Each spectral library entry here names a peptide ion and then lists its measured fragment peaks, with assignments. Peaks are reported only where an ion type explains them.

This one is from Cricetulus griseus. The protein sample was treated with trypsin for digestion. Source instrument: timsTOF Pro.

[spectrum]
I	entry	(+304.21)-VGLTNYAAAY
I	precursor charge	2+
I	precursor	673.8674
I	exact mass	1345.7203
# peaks
136.077, 999 = imm. Y
182.082, 134 = y1
404.282, 42 = b1
461.304, 109 = b2
546.395, 54 = a3
574.387, 216 = b3
657.424, 121 = b4-H2O
761.483, 62 = a5
771.467, 88 = b5-H2O
789.476, 779 = b5
924.540, 33 = a6
952.538, 96 = b6
995.579, 10 = a7
1023.587, 32 = b7
1094.614, 27 = b8
Probability: 99%

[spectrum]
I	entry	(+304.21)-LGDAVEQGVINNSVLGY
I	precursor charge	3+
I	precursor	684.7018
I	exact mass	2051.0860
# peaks
136.077, 999 = imm. Y
182.084, 268 = y1
298.116, 106 = int NNS-H2O
316.124, 46 = int NNS
418.293, 76 = b1
475.321, 51 = b2
590.346, 528 = b3
661.379, 960 = b4
732.459, 154 = a5
760.449, 885 = b5
861.494, 68 = a6
889.500, 421 = b6
1017.547, 62 = b7
1074.574, 544 = b8
1145.649, 42 = a9
1173.641, 33 = b9
Probability: 99%

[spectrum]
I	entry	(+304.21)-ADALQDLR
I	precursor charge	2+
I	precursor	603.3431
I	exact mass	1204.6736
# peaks
175.120, 999 = y1
288.204, 440 = y2
305.215, 40 = cleaved tag
386.206, 95 = y3-NH3
403.235, 47 = y3
491.280, 236 = b2
514.266, 66 = y4-NH3
534.319, 61 = a3
562.316, 309 = b3
594.825, 36 = parent-NH3++
675.396, 142 = b4
715.408, 718 = y6
803.457, 106 = b5
830.429, 98 = y7
901.446, 30 = b6-NH3
918.484, 294 = b6
1205.678, 639 = parent
Probability: 99%

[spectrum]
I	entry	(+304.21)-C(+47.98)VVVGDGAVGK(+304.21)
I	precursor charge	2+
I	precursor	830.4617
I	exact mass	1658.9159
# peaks
305.216, 77 = cleaved tag
451.318, 80 = y1
456.208, 454 = b1
508.338, 319 = y2
555.274, 737 = b2
607.412, 71 = y3
626.349, 38 = a3
654.342, 288 = b3
678.442, 36 = y4
735.468, 222 = y5
753.412, 63 = b4
850.497, 91 = y6
907.518, 999 = y7
988.565, 30 = y8-H2O
1006.586, 460 = y8
1088.641, 22 = y9-NH3
1105.654, 444 = y9
1204.720, 88 = y10
Probability: 90%